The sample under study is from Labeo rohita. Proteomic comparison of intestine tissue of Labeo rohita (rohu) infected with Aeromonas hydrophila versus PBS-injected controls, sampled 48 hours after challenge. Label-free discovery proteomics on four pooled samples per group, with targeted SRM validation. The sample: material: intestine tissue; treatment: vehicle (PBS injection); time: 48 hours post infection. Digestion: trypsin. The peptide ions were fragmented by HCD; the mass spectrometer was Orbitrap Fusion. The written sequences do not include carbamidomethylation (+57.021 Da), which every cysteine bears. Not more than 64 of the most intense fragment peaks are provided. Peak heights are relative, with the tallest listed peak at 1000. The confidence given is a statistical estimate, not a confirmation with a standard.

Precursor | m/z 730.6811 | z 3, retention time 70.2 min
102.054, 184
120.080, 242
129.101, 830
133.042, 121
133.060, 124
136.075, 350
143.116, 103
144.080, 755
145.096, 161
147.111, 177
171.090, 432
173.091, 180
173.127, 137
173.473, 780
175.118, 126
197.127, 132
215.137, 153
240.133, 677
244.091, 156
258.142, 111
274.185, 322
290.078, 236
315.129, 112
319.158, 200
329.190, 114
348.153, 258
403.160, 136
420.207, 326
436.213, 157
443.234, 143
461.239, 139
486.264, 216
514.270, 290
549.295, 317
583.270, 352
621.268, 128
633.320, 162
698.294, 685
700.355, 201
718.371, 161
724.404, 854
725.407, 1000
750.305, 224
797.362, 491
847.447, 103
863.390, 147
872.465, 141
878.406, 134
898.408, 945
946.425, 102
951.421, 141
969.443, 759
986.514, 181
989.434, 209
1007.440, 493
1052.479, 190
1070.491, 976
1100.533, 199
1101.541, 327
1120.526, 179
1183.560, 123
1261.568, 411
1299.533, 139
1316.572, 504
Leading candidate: EKPSYICEITATVDYTGDK, probability 0.99
Modifications: only the fixed ones | Matched intensity: 49% | Bond coverage: 13 of 18 | Source protein: MABP domain-containing protein (ROHU_029279, A0A498M030) | Residues: 149-167 | Order not shown by the fragments: E1-K2, P3-I6, G17-D18
Assignments:
y10 1070.491
y8 898.408
y1-H2O 129.101
y9 969.443
y6 698.294
b2-H2O 240.133
b8 1007.440
y7 797.362
y5 583.270
Y immonium 136.075
y4 420.207
int. PSY 348.153
int. PSYICE 750.305
b8-H2O 989.434
b6-H2O 700.355
y3 319.158
y10-H2O 1052.479
a1 102.054
b9 1120.526
y1 147.111
b6 718.371
int. PSYI 461.239
int. ICE 403.160
b7 878.406
int. PSYIC 621.268
C(cam) immonium 133.042
b2 258.142